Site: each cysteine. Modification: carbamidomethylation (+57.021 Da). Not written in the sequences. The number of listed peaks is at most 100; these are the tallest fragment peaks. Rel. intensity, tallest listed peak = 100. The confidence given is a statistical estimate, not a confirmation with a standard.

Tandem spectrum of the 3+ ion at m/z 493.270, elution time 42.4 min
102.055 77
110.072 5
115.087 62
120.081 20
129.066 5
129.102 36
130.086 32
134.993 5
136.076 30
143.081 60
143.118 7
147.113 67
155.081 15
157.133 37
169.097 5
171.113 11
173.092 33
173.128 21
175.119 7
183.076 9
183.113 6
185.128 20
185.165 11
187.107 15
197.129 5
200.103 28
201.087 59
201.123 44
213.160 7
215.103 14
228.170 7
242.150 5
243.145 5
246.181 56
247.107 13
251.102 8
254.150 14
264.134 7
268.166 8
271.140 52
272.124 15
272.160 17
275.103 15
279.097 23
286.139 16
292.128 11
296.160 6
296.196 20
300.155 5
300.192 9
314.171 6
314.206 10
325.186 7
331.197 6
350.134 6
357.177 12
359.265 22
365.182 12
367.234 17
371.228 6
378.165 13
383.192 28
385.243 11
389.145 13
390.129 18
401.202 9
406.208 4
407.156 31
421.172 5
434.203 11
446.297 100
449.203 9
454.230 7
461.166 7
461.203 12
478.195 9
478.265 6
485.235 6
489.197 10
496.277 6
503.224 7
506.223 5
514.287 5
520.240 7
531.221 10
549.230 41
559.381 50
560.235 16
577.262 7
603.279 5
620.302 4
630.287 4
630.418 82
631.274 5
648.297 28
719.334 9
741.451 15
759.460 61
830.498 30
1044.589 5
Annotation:
ion	m/z
immonium E	102.055
a2	115.087
y1-H2O	129.102
y1-NH3	130.086
immonium Y	136.076
b2	143.081
VA-CO internal	143.118
y1	147.113
AI-CO internal	157.133
VA internal	171.113
AE-CO internal	173.092
IS-CO internal	173.128
AE-H2O internal	183.076
IS-H2O internal	183.113
AI internal	185.128
LV-CO internal	185.165
DV-CO internal	187.107
AQ internal	200.103
AE internal	201.087
IS internal	201.123
LV internal	213.160
DV internal	215.103
y2-H2O	228.170
a3	243.145
y2	246.181
YD-CO internal	251.102
AIS-H2O internal	254.150
QY-CO internal	264.134
b3	271.140
AEA internal	272.124
AIS internal	272.160
YD internal	279.097
DVA internal	286.139
QY internal	292.128
EAI-H2O internal	296.160
ISL-H2O internal	296.196
VAE internal	300.155
SLV internal	300.192
EAI internal	314.171
ISL internal	314.206
y3	359.265
y7-H2O++	371.228
YDV internal	378.165
AISL internal	385.243
EAIS internal	401.202
a4	406.208
QYD internal	407.156
b4	434.203
y4	446.297
YDVA internal	449.203
AQYD internal	478.195
QYDV internal	506.223
y10-NH3++	514.287
b5-H2O	531.221
b5	549.230
y5	559.381
a6	620.302
b6-H2O	630.287
y6	630.418
b6-NH3	631.274
b6	648.297
b7	719.334
y7-H2O	741.451
y7	759.460
y8	830.498
y10	1044.589
Suggested sequence: AAQYDVAEAISLVK (prob. 0.99)
Mods: none | Calculated mass: 1476.7824 Da | Explained intensity: 83% | Backbone bonds with an ion: 12 of 13 | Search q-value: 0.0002 | Observed mass: 1476.788 Da | Order not fixed by the main ion series: none

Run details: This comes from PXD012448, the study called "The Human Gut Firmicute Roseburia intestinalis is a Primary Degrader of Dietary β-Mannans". The sample is from Roseburia intestinalis L1-82. Sample details: strain: L1-82; genome: PRJNA30005; medium: YCFA with 0.5% acetylated galactoglucomannan; time: mid-exponential phase. Enzymatic digestion was performed using trypsin. Instrument used: Q Exactive. Fragmentation used: HCD.